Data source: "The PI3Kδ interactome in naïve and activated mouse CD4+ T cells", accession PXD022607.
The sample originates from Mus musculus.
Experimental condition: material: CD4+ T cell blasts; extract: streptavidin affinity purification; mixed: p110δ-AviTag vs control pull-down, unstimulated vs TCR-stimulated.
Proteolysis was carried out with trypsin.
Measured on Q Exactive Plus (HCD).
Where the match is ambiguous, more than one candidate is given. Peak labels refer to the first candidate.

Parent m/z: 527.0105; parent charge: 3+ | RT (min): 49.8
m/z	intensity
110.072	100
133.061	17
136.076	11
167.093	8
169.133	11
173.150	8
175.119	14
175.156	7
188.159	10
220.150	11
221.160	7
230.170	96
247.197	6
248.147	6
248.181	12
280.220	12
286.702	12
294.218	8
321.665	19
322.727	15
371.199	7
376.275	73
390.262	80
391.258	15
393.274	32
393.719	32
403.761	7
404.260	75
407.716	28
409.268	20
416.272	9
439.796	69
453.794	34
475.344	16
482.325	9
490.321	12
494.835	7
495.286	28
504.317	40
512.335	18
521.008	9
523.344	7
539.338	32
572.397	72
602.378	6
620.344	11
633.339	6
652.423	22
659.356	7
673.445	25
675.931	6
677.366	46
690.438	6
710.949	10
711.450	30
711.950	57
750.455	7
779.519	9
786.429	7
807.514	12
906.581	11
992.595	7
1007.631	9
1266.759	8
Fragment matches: y1 376.28, y2 475.34, y3 572.40, y3(2+) 286.70, y4 673.45, y7 992.60, b1(2+) 294.22, b2(2+) 322.73, b3 807.51, b3(2+) 404.26, b4 906.58, b4(2+) 453.79, b5 1007.63, b5(2+) 504.32, b7(2+) 602.38, a3 779.52, prec-18(3+) 521.01, immonium Y 136.08, tag ion 230.17
Sequences that fit:
1. (+229.16)-K(+229.16)GYVTPVK(+229.16)	firm, 99%
Mods: a TMT 6/10/11-plex tag on the N-terminus, a TMT 6/10/11-plex tag on K1 and a TMT 6/10/11-plex tag on K8
Formula: C66[13C]12H130N13[15N]3O17
Calculated monoisotopic mass: 1578.0113 Da
Precursor mass error: -1.1 ppm
Explained intensity: 38%
From protein: Cathepsin K (Ctsk, P55097)
Position in protein: 124-131
Taxon: Mus musculus
Precursor neutral mass: 1578.010 Da
Order not shown by the fragments: none